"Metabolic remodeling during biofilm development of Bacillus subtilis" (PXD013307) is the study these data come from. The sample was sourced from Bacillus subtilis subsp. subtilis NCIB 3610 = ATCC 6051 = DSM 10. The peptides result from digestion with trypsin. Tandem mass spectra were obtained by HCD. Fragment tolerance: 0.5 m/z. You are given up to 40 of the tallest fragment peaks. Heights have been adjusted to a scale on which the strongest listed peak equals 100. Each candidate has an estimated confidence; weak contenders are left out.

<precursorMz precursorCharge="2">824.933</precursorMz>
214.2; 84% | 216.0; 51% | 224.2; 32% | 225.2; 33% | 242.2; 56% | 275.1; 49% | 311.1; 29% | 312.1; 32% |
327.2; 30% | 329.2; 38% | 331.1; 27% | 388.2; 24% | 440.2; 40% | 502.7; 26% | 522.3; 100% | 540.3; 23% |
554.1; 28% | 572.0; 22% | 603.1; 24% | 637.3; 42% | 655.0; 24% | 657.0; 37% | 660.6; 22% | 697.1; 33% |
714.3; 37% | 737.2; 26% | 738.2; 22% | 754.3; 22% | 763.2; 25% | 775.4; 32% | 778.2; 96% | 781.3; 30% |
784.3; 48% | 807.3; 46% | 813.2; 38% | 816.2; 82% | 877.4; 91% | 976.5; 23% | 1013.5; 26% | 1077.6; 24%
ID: QLSQDTVVGGM(+15.99)EIKK
Estimated confidence: 0.99
Modified residues: oxidation on M11
Theoretical neutral mass: 1647.8502 Da
Explained intensity: 46%
Bonds covered: 8 of 14
From protein: Pulcherriminic acid synthase (cypX, O34926)
Position in protein: 286-300
Species: Bacillus subtilis
Fragment annotation: 778.2 is y7, 877.4 is y8, 214.2 is a2, 816.2 is precursor-H2O++, 242.2 is b2, 275.1 is y2, 440.2 is b4-NH3, 329.2 is b3, 312.1 is b3-NH3, 311.1 is b3-H2O, 554.1 is b5-H2O, 388.2 is y3, 1077.6 is y10, 976.5 is y9, 754.3 is b7-H2O